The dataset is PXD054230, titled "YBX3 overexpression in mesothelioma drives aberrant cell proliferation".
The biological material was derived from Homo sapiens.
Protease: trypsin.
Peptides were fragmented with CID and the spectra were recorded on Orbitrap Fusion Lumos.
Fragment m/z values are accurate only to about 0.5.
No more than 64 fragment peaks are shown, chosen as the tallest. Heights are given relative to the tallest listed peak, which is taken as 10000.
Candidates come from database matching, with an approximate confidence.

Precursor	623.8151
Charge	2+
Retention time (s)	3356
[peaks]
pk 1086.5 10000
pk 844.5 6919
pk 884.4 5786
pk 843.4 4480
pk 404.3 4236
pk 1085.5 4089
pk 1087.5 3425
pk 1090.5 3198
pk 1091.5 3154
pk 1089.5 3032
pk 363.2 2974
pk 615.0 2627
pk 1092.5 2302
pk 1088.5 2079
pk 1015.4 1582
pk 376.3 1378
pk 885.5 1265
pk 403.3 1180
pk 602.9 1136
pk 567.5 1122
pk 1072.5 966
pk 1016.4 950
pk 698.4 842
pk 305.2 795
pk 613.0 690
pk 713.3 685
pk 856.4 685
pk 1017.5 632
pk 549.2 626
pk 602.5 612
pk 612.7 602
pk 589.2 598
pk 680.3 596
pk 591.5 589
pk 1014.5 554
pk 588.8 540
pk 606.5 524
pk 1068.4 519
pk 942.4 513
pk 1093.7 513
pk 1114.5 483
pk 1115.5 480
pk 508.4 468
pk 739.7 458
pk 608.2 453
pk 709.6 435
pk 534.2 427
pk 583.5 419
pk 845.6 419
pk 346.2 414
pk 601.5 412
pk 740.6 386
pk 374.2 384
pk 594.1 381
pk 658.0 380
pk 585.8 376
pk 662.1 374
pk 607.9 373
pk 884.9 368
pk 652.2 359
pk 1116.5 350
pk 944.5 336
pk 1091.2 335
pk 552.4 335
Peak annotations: 363.2 y3 +MGR, 680.3 y6 +MGE, 843.4 y7 +Y, 404.3 b1 +[TMTpro]-V, 567.5 b2 +Y, 698.4 b3 +M, 884.4 b5 +GE, 1015.4 b6 +M, 1072.5 b7 +G, 346.2 y3-NH3, 376.3 a1, 615.0 prec-H2O²⁺, 1016.4 b6 isotope
Shortlist: {"[TMTpro]-VYMGEMGR": 0.99}
Chemical formula: C47[13C]7H88N12[15N]2O15S2; Precursor error: -1.1 ppm; Explained intensity: 32%; Bonds covered: 6 of 7; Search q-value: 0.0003